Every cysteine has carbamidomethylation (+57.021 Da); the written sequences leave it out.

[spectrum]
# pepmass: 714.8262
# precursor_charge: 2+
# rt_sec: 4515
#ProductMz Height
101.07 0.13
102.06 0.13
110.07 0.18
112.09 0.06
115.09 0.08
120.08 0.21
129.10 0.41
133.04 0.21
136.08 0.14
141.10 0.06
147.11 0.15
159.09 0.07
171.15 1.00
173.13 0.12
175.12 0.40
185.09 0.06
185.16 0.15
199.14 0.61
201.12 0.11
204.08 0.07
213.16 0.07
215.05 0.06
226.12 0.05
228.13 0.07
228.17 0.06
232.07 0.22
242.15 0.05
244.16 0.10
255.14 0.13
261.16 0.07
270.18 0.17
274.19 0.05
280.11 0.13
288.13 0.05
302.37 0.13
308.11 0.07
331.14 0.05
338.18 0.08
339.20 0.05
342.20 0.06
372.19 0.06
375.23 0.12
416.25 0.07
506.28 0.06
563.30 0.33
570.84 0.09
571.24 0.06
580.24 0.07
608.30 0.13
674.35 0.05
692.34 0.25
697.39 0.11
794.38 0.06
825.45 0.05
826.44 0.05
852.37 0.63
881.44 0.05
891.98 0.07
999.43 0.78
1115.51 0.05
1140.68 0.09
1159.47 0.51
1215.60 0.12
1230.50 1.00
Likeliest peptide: VVACFCEGMTVR (almost certain)
Chemical formula: C59H97N17O18S3
Calculated mass: 1427.6360 Da
Matched peaks: 175.12 (y1+ +R); 274.19 (y2+ +V); 375.23 (y3+ +T); 506.28 (y4+ +M); 563.30 (y5+ +G); 692.34 (y6+ +E); 852.37 (y7+ +C); 999.43 (y8+ +F); 1159.47 (y9+ +C); 580.24 (y9++); 1230.50 (y10+ +A); 199.14 (b2+ +VV); 270.18 (b3+ +A); 571.24 (y9-H2O++); 171.15 (a2+); 173.13 (internal TV-CO); 201.12 (internal TV); 204.08 (internal AC-CO); 232.07 (internal AC); 280.11 (internal CF-CO); 308.11 (internal CF); 331.14 (internal VAC); 102.06 (imm(E)); 112.09 (imm(R-NH3)); 120.08 (imm(F)); 133.04 (imm(C(cam)))

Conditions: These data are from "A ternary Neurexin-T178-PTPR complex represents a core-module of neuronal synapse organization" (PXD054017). Species listed for the study: Mus musculus and Rattus norvegicus. The sample: material: brain membrane fraction; treatment: none (input membranes); method: Q Exactive HF-X, HCD top25. Protein digestion was performed with trypsin. Fragmentation mode: HCD.